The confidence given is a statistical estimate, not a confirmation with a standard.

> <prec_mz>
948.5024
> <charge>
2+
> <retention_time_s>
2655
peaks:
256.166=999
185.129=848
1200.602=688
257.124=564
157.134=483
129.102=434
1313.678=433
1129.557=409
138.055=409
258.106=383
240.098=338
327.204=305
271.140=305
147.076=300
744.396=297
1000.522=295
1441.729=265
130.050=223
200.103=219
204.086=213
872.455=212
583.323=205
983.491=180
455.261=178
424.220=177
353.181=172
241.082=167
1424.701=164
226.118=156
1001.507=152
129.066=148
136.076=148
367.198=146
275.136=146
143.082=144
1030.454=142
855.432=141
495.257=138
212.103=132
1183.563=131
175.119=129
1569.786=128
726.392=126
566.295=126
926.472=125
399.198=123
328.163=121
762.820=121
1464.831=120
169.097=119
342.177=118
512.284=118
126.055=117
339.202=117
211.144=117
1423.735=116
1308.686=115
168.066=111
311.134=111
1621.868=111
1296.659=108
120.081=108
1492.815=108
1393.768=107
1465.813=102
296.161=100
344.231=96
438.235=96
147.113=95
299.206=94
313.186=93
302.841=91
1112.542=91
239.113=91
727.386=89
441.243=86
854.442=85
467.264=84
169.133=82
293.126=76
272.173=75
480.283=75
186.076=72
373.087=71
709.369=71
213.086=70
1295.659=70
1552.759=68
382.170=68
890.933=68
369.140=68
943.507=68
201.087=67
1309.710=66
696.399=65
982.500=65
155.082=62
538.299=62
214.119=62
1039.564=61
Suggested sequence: ALAAQQLAEQQRIAEQQ
Assignment confidence: 50%
Other possibilities: ALAAQQLAEQQRLAEQQ (prob. 50%)
Precursor neutral mass: 1894.990 Da
Fragment matches under the best match:
  129.07 y1-H2O+
  130.05 y1-NH3+
  143.08 AA internal
  147.08 y1+
  157.13 a2+
  185.13 b2+
  200.10 AQ internal
  201.09 AE internal
  256.17 b3+
  257.12 y2-H2O+
  258.11 y2-NH3+
  271.14 AAQ internal
  275.14 y2+
  299.21 a4+
  313.19 QLA internal
  327.20 b4+
  328.16 AQQ internal
  399.20 AAQQ internal
  438.24 b5-NH3+
  441.24 AQQL internal
  455.26 b5+
  566.30 b6-NH3+
  583.32 b6+
  696.40 b7+
  726.39 y6-H2O+
  727.39 y6-NH3+
  744.40 y6+
  854.44 y7-H2O+
  855.43 y7-NH3+
  872.46 y7+
  982.50 y8-H2O+
  983.49 y8-NH3+
  1000.52 y8+
  1112.54 y9-NH3+
  1129.56 y9+
  1183.56 y10-NH3+
  1200.60 y10+
  1295.66 y11-H2O+
  1296.66 y11-NH3+
  1308.69 b12+
  1313.68 y11+
  1423.74 y12-H2O+
  1424.70 y12-NH3+
  1441.73 y12+
  1464.83 a14+
  1492.82 b14+
  1552.76 y13-NH3+
  1569.79 y13+
  1621.87 b15+

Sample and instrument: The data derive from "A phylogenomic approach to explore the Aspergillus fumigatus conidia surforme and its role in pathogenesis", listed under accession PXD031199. The sample: material: conidial surface peptides (trypsin shaving); medium: potato dextrose agar. For digestion, trypsin was used. Spectra were acquired on Q Exactive HF.